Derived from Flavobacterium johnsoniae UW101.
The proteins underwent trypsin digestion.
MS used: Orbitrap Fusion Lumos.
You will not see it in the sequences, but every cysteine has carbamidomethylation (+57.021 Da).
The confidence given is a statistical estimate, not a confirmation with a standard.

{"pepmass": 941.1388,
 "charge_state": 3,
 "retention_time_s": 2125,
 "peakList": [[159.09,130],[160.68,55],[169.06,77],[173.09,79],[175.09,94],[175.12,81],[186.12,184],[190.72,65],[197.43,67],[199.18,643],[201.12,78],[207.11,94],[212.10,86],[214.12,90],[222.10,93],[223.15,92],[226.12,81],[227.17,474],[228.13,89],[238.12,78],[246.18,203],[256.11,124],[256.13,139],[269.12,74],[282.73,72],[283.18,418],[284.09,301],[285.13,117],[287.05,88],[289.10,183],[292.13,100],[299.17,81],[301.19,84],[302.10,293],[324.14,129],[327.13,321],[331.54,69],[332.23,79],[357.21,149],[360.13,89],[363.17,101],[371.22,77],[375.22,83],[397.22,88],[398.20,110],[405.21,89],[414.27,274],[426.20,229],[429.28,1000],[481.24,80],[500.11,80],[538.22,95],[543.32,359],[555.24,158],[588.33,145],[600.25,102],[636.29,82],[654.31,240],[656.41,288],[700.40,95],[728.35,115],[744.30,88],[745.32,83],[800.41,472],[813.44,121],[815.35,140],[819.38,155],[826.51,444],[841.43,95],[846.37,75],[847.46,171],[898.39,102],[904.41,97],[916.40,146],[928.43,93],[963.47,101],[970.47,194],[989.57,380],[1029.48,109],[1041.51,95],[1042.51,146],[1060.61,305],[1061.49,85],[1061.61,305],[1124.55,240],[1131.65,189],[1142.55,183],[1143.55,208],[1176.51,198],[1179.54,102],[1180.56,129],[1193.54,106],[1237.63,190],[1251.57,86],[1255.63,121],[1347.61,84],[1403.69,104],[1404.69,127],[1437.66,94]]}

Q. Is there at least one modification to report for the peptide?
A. Yes, this peptide has oxidation on M12.

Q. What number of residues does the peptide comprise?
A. Length: 25 residues.

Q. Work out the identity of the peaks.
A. 332.23 [y3 +GKK]; 429.28 [y4 +P]; 543.32 [y5 +N]; 656.41 [y6 +I]; 826.51 [y8 +GI]; 989.57 [y9 +Y]; 1060.61 [y10 +A]; 1131.65 [y11 +A]; 227.17 [b2 +LI]; 841.43 [b7]; 970.47 [b8 +E]; 1041.51 [b9 +A]; 1142.55 [b10 +T]; 1255.63 [b11 +L]; 1124.55 [b10-H2O]; 1237.63 [b11-H2O]; 199.18 [a2]; 813.44 [a7]; 269.12 [int(NPG)]; 283.18 [int(PGK)]; 292.13 [int(AYG)]; 360.13 [int(CQA)]; 363.17 [int(AAYG)]; 397.22 [int(NPGK)]; 405.21 [int(AYGI)]; 1061.61 [y10 13C]; 1143.55 [b10 13C]

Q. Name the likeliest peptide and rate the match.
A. LILCGFHEATLM[+15.9949]CQAAYGIINPGKK (prob. 0.99)

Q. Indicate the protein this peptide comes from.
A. Ferredoxin--NADP reductase (Fjoh_1507, A5FJT9), residues 296 to 320.

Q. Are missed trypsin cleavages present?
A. Yes, 1; the enzyme did not cut after K24.

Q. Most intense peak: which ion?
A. The peak at m/z 429.28 is y4: the last 4 residues (PGKK), charge 1+.